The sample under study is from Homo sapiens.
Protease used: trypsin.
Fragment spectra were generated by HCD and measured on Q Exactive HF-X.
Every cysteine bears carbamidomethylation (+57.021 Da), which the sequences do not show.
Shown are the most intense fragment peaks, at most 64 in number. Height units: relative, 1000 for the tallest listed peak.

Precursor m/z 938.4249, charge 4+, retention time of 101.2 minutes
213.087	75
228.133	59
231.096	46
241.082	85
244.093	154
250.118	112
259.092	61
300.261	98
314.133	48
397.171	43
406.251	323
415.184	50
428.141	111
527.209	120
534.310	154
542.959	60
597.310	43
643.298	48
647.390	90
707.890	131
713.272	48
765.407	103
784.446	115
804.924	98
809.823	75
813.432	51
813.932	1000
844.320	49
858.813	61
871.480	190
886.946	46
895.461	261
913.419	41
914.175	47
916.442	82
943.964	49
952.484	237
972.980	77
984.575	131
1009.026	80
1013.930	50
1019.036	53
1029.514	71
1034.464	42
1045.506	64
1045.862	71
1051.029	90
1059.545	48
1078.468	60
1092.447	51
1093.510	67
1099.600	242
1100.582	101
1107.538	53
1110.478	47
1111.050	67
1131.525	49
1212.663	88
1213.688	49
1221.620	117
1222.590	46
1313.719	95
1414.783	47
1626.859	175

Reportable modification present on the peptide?
Yes. Modification(s): phosphorylation on S4, a SILAC label on K9 and a heavy SILAC label on R32.

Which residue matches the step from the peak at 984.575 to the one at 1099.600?
Difference 115.025, in line with aspartate (D) (residue mass 115.027).

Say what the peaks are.
- 406.251: y3
- 534.310: y4
- 647.390: y5
- 784.446: y6
- 871.480: y7
- 984.575: y8
- 1099.600: y9
- 1212.663: y10
- 1313.719: y11
- 1414.783: y12
- 707.890: y12^2
- 765.407: y13^2
- 1626.859: y14
- 813.932: y14^2
- 542.959: y14^3
- 895.461: y15^2
- 597.310: y15^3
- 952.484: y16^2
- 1009.026: y17^2
- 1059.545: y18^2
- 1131.525: y29^3
- 244.093: b2
- 804.924: y14-18^2
- 886.946: y15-17^2
- 943.964: y16-17^2
- 1051.029: y18-17^2
- 428.141: b4-98
- 527.209: b5-98
- 713.272: b7-98
- 844.320: b8-98
- 858.813: b15-18^2
- 1013.930: b18-98^2
- 213.087: PD internal
- 228.133: LN internal
- 231.096: ET internal
- 241.082: EE-18 internal
- 259.092: EE internal
- 314.133: PDT internal
- 415.184: PDTT internal
- 643.298: PDTTID internal

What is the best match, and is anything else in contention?
1. DQDS[+79.9663]VGEMK[+4.0251]DEGEETLNYPDTTIDLSHLQPQR[+6.0201] | 98%

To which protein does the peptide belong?
Ribosome quality control complex subunit NEMF (NEMF, O60524), residues 760 to 791.